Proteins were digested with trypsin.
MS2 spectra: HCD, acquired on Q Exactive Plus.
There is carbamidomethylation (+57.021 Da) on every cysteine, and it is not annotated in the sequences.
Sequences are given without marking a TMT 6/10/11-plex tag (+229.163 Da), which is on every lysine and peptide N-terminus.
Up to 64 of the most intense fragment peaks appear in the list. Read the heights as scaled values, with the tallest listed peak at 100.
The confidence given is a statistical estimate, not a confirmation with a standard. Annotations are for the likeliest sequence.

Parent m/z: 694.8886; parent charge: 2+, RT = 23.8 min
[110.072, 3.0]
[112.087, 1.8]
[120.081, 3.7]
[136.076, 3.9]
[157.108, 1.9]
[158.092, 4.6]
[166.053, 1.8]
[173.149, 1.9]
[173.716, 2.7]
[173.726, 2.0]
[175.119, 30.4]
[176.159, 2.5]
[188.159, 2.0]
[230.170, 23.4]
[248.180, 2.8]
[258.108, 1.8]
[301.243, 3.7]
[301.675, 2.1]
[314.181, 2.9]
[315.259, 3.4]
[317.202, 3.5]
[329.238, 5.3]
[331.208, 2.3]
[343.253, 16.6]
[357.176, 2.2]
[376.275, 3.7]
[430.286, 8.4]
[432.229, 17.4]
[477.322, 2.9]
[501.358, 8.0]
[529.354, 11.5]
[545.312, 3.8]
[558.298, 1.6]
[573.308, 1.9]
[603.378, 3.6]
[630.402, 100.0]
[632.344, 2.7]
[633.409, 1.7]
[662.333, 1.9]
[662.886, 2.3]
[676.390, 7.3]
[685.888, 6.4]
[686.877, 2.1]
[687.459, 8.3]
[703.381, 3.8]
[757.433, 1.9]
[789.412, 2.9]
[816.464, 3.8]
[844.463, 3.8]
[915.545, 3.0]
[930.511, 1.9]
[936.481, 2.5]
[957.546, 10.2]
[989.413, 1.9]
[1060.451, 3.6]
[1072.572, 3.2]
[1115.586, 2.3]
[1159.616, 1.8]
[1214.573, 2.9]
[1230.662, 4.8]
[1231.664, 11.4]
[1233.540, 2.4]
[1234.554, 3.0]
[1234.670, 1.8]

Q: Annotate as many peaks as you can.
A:
175.119 y1
331.208 y3
573.308 y5
757.433 y7
844.463 y8
957.546 y9
1072.572 y10
317.202 b1
432.229 b2
545.312 b3
632.344 b4
703.381 b5
816.464 b6
930.511 b7
1115.586 b9
157.108 y1-H2O
158.092 y1-NH3
314.181 y3-NH3
685.888 p-H2O 2+
112.087 imm. R-NH3
230.170 intact tag

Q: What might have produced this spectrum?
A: SDISALNQGVR
Probability: 0.99

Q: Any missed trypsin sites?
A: None were missed.

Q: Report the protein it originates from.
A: Flagellin (DQK91_11810, A0A6P1ZFR5), residues 56 to 66.

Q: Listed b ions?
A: b1, b2, b3, b4, b5, b6, b7 and b9.